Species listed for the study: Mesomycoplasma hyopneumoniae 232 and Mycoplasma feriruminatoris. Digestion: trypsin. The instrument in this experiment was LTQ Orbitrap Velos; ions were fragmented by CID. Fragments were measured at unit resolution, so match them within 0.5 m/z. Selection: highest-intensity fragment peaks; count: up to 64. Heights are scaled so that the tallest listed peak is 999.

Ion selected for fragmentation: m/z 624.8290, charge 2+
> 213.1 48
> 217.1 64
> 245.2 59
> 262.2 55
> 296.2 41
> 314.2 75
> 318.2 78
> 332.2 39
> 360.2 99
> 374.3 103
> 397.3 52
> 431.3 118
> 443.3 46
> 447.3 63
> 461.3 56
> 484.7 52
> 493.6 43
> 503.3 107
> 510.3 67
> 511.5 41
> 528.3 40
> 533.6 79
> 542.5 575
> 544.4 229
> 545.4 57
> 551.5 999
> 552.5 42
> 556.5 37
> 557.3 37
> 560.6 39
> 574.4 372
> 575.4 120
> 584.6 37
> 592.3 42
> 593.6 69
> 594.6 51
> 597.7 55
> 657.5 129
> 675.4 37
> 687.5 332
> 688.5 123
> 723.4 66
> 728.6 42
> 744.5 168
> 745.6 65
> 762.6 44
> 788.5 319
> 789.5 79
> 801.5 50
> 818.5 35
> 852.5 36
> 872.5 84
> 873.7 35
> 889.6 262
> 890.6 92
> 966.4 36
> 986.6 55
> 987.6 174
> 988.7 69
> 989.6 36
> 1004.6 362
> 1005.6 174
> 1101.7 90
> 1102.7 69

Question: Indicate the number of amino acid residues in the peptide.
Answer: 11 residues.

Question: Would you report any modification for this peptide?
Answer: No, none.

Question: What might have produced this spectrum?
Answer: FNDQSLLLNGK
Confidence: 0.90

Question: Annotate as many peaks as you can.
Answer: 245.2: b2-NH3; 262.2: b2; 318.2: y3; 360.2: b3-NH3; 431.3: y4; 542.5: y10-H2O^2+; 544.4: y5; 545.4: y5 isotope; 551.5: y10^2+; 592.3: b5; 657.5: y6; 687.5: b6-H2O; 688.5: b6-H2O isotope; 744.5: y7; 745.6: y7 isotope; 818.5: b7; 872.5: y8; 873.7: y8 isotope; 987.6: y9; 988.7: y9 isotope; 1101.7: y10